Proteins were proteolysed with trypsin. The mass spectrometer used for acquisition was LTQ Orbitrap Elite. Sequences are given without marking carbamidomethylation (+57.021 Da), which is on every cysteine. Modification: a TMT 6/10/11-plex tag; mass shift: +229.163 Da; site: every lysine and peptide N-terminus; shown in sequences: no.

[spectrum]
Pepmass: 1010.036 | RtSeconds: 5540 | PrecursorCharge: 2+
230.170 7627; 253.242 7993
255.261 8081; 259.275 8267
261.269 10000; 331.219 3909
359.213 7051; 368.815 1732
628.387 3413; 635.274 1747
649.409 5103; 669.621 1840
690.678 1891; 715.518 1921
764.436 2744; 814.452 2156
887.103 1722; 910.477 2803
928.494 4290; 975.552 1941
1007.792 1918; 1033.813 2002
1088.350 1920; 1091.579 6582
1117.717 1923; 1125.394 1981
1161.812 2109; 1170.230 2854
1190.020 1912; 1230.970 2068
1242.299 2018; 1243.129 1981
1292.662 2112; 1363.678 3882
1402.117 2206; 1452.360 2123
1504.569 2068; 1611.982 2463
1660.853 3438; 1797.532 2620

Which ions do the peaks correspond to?
649.409 -> y4; 764.436 -> y5 +D; 1091.579 -> y8 +PTE; 1292.662 -> y10 +SN; 1363.678 -> y11 +A; 1660.853 -> y14 +PSI; 359.213 -> b1 +E; 814.452 -> b6; 928.494 -> b7 +N; 910.477 -> b7-H2O; 331.219 -> a1; 230.170 -> whole tag

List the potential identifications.
EPSIASNPTEDTTAK, 0.99